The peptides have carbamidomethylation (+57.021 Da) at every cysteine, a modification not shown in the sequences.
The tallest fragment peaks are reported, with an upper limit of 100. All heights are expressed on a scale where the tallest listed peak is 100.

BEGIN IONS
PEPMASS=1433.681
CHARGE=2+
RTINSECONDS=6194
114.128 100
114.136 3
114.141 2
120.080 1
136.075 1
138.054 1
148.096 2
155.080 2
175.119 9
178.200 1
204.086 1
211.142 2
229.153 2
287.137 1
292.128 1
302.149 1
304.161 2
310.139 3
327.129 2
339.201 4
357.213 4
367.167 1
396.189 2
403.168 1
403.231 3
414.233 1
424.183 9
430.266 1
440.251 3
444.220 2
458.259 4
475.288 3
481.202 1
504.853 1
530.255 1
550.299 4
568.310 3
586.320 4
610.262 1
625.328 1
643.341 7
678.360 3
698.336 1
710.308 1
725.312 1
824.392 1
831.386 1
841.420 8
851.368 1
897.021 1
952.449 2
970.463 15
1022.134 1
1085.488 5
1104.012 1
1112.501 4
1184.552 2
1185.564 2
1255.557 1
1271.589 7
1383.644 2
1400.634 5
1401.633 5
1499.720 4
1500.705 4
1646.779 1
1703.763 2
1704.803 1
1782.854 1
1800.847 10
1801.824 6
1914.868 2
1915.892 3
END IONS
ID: (+28.03)-LSQTQGPPDNPGFVESVDEYQFVER
Confidence: highly likely, 90%
Calculated monoisotopic mass: 2865.3457 Da; Intensity explained: 84%; Bonds covered: 21 of 24; Taxon: Mus musculus; Measured neutral mass: 2865.347 Da; Order taken from the database: L1-S2, P7-D9
Assignments: y1 at 175.119, y2 at 304.161, y3 at 403.231, y4 at 550.299, y5 at 678.360, y6 at 841.420, y7 at 970.463, y8 at 1085.488, y9 at 1184.552, y10 at 1271.589, y11 at 1400.634, y12 at 1499.720, y13 at 1646.779, y14 at 1703.763, y15 at 1800.847, y16 at 1914.868, y19²⁺ at 1112.501, y22²⁺ at 1255.557, b2 at 229.153, b3 at 357.213, b4 at 458.259, b5 at 586.320, b6 at 643.341, y2-NH3 at 287.137, y6-NH3 at 824.392, y7-H2O at 952.449, y15-H2O at 1782.854, y19-NH3²⁺ at 1104.012, b2-H2O at 211.142, b3-H2O at 339.201, b4-H2O at 440.251, b5-H2O at 568.310, b6-H2O at 625.328, a1 at 114.128, a4 at 430.266, int. GP at 155.080, int. YQ at 292.128, int. PGF at 302.149, int. PPD at 310.139, int. PDN at 327.129, int. PPDN at 424.183, int. PDNPG at 481.202, immonium F at 120.080, immonium Y at 136.075, y9 M+1 at 1185.564, y11 M+1 at 1401.633

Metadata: Sample origin: Mus musculus. Experimental condition: strain: C57BL/6; material: primary cortical neurons (embryonic, 7 days in vitro); medium: neurobasal medium with B27; extract: N-terminal peptide enrichment (TAILS); fraction: fraction 1. Proteins were subjected to digestion with trypsin. These are HCD spectra acquired on LTQ Orbitrap.